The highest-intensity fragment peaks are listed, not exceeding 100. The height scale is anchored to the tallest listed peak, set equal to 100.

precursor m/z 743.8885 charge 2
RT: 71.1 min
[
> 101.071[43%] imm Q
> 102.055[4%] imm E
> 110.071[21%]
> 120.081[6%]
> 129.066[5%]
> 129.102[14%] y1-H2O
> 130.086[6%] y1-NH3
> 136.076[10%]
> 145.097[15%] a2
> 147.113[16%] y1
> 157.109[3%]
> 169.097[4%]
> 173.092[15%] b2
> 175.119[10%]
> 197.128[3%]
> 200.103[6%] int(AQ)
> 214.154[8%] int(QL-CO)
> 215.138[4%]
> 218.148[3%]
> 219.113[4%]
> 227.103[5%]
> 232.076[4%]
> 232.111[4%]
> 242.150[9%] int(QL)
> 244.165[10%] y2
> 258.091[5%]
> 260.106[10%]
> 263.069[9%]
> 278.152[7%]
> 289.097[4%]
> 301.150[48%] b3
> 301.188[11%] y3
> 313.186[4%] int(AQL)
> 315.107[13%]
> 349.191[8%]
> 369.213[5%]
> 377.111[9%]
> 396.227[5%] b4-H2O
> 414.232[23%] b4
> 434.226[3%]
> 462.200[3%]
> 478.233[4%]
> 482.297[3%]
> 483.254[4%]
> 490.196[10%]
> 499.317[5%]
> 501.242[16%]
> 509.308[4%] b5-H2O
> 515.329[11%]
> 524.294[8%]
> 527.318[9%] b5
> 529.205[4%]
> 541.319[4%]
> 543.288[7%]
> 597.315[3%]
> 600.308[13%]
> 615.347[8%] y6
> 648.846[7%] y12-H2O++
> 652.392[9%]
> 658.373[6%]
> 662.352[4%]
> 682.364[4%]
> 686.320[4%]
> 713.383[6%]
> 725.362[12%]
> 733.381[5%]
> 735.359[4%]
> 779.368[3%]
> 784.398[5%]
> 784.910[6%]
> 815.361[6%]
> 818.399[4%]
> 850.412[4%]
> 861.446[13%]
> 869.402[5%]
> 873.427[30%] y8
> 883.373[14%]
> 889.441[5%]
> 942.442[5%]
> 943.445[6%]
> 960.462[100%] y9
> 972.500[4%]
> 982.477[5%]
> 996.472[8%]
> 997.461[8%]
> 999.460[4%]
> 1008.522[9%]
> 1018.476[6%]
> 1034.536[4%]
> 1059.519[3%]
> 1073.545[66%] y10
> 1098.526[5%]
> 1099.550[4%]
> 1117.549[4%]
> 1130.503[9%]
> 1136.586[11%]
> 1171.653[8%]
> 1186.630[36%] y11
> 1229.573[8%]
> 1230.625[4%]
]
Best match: TAQLLSEENSLGPK
ID confidence: 0.99
PTMs: none
Share of listed intensity explained: 50%
Cleavages seen: 9 of 13
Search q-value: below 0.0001
Order not fixed by the main ion series: T1-A2, N9-L11
Further peaks fit a co-eluting peptide: VC[Carbamidomethyl]VDTVESGFM[Oxidation]TK, charge 2, m/z 744.84; its peaks: b2 260.11, y6 686.32, y7 815.36, y10 1130.50, y11 1229.57

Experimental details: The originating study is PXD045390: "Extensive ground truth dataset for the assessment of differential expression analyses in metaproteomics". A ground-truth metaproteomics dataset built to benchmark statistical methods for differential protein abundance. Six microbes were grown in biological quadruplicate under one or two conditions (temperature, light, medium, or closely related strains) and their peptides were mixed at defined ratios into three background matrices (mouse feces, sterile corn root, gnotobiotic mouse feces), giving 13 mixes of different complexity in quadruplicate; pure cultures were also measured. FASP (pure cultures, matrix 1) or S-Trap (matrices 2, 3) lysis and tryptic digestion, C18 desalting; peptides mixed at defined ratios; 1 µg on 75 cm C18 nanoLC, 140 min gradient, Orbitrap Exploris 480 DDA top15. Digested with trypsin. Fragment spectra were generated by HCD and measured on Orbitrap Exploris 480.